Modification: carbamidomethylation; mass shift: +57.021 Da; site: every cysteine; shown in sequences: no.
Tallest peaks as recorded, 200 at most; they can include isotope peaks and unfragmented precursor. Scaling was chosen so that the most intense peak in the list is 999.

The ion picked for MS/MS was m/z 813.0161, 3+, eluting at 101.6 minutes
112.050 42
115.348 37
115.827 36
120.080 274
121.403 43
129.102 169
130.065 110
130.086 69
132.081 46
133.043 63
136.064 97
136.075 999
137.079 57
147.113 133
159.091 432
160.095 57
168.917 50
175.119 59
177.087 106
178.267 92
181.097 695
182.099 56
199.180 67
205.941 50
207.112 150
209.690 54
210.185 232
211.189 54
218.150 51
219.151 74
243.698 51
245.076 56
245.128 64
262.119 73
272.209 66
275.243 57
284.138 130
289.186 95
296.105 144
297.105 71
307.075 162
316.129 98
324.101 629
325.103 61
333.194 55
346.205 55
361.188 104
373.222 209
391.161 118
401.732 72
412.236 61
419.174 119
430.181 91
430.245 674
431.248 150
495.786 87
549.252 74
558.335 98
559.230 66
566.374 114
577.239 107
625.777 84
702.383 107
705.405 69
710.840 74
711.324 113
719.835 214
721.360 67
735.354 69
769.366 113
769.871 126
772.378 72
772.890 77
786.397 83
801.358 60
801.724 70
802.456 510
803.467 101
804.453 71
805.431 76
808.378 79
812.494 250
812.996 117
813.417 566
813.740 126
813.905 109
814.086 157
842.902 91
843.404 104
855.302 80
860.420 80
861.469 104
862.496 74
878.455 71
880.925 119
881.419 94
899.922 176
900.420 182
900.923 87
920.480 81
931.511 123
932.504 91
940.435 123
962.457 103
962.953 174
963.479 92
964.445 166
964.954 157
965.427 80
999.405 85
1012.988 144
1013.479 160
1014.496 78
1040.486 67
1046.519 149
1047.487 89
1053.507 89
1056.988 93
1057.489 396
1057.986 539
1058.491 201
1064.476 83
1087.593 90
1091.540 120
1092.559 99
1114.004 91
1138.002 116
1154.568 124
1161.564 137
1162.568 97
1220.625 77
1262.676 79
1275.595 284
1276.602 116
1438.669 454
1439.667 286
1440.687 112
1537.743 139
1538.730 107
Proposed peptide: YCWENFVYNDDEPFKPWK - 90%
Modified residues: only the fixed ones; Calculated mass: 2436.0521 Da; Precursor error: -10.5 ppm; Explained intensity: 55%; Bond coverage: 16 of 17; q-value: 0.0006; Protein: DNA dC->dU-editing enzyme APOBEC-3F (APOBEC3F, Q8IUX4); Protein positions: 338-355; Organism: Homo sapiens
Labelled peaks: immonium F at 120.080, y(1)-H2O at 129.102, y(1)-NH3 at 130.086, immonium C(cam) at 133.043, immonium Y at 136.075, immonium Y iso1 at 137.079, y(1) at 147.113, immonium W at 159.091, immonium W iso1 at 160.095, y(3)-NH3++ at 207.112, int DE at 245.076, int PF at 245.128, int NF at 262.119, int PW at 284.138, a(2) at 296.105, int WE at 316.129, b(2) at 324.101, b(2) iso1 at 325.103, y(2) at 333.194, int NFV at 361.188, int PFK at 373.222, int ENF at 391.161, y(6)++ at 401.732, y(3)-H2O at 412.236, y(3) at 430.245, y(3) iso1 at 431.248, y(4) at 558.335, int WENF at 577.239, y(5) at 705.405, y(11)-H2O++ at 710.840, y(11)-NH3++ at 711.324, y(11)++ at 719.835, y(12)++ at 769.366, y(12)++ iso1 at 769.871, y(6) at 802.456, y(13)++ at 842.902, y(13)++ iso1 at 843.404, y(14)++ at 899.922, y(14)++ iso1 at 900.420, y(14)++ iso2 at 900.923, y(7) at 931.511, y(15)++ at 964.445, y(15)++ iso1 at 964.954, b(7) at 999.405, y(8) at 1046.519, y(16)++ at 1057.489, y(16)++ iso1 at 1057.986, y(16)++ iso2 at 1058.491, y(9) at 1161.564, y(9) iso1 at 1162.568, y(10) at 1275.595, y(10) iso1 at 1276.602, y(11) at 1438.669, y(11) iso1 at 1439.667, y(12) at 1537.743

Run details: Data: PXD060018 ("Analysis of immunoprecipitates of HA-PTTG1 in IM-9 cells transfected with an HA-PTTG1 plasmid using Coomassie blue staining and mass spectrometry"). The origin of the sample is Homo sapiens. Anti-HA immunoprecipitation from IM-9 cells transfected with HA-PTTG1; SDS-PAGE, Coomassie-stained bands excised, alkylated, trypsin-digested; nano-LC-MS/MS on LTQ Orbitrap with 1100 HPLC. Sample conditions: strain: IM-9; material: cells; genotype: overexpression of HA-PTTG1; treatment: anti-HA immunoprecipitation (bait HA-PTTG1); extract: anti-HA agarose immunoprecipitate, SDS-PAGE gel bands. For digestion, trypsin was used. Data were collected with HCD fragmentation on LTQ Orbitrap.